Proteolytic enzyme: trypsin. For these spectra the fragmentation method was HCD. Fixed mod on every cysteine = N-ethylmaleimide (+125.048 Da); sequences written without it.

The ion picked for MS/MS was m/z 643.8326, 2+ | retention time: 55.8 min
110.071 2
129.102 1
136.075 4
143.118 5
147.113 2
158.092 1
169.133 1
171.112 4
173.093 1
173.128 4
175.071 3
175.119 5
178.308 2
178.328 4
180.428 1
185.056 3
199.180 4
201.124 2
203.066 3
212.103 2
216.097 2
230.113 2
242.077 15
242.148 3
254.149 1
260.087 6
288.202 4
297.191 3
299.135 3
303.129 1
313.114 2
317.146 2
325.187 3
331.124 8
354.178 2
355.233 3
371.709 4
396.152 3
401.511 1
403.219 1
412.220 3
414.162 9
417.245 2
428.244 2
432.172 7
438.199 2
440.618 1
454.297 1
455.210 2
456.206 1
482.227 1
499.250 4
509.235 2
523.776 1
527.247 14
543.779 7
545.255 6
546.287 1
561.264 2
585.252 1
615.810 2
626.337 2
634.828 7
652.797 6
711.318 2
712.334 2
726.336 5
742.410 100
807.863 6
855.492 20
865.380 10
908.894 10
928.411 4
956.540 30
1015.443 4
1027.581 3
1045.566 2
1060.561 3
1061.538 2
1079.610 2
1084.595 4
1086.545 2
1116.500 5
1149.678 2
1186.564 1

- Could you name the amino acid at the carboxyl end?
  Arginine, symbol R.

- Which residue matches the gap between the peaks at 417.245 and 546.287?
  They sit 129.042 apart, and that matches glutamate (E) (residue mass 129.043).

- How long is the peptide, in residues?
  Length: 12 residues.

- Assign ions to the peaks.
  175.119 y1 +R, 288.202 y2 +I, 417.245 y3 +E, 546.287 y4 +E, 742.410 y6 +PV, 371.709 y6²⁺, 855.492 y7 +L, 956.540 y8 +T, 1027.581 y9 +A, 1084.595 y10 +G, 203.066 b2 +DS, 260.087 b3 +G, 331.124 b4 +A, 432.172 b5 +T, 545.255 b6 +L, 158.092 y1-NH3, 185.056 b2-H2O, 242.077 b3-H2O, 313.114 b4-H2O, 414.162 b5-H2O, 527.247 b6-H2O, 175.071 a2, 303.129 a4, 634.828 precursor-H2O²⁺, 173.093 int. AT, 212.103 int. GAT-H2O, 216.097 int. SGA, 230.113 int. GAT, 317.146 int. SGAT, 455.210 int. PVEE

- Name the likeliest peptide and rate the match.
  DSGATLPVEEIR
P(correct): 0.99

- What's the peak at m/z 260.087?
  m/z 260.087 is b3: the first 3 residues (DSG), charge 1+.

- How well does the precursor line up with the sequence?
  The calculated m/z is 643.8330, so the error is -0.6 ppm.

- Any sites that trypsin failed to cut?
  None.

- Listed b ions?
  b2, b3, b4, b5 and b6.